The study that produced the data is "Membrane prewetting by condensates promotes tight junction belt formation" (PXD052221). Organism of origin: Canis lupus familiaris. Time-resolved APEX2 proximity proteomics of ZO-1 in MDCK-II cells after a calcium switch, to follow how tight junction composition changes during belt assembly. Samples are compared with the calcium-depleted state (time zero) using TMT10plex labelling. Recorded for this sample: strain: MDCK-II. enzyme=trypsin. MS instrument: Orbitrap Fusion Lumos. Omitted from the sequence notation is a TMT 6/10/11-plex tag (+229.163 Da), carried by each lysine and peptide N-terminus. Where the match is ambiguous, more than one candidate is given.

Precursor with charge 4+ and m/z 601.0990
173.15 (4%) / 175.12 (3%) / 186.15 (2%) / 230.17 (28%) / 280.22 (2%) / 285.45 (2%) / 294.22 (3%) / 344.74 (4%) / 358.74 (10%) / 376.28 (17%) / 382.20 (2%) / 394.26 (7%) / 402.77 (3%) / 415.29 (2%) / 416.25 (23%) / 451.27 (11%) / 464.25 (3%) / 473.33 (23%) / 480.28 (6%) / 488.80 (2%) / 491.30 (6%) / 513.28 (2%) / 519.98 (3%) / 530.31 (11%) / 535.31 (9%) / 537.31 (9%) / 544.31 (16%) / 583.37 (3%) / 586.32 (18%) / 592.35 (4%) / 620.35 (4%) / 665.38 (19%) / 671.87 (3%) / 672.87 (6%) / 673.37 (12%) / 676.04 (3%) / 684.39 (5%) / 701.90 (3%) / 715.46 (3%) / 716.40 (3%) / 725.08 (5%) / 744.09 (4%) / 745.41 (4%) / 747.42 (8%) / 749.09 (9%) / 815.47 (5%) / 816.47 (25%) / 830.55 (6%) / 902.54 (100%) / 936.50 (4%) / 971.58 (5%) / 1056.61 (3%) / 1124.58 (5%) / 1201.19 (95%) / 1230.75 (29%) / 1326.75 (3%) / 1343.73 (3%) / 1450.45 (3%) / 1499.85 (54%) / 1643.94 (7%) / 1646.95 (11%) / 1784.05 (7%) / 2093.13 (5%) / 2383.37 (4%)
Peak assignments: intact tag = 230.17, b1(2+) = 294.22, b2(2+) = 358.74, y1 = 376.28, b3(2+) = 394.26, y2 = 491.30, int DGK = 530.31, b7(2+) = 586.32, y3 = 620.35, b13(3+) = 676.04, int PGDGK = 684.39, y9(2+) = 701.90, y5 = 816.47, b4 = 902.54, b6 = 1056.61, p(2+) = 1201.19, y7 = 1230.75, y10 = 1499.85
Sequences that fit:
* KEADPGDGKPVEDK, probability 0.99
Molecular formula: C94[13C]16H181N21[15N]4O33
Calculated monoisotopic mass: 2400.3672 Da
Matched intensity: 60%
Source protein: Calpastatin (CAST, A0A8C0N720)
Organism: Canis lupus
Observed mass: 2400.367 Da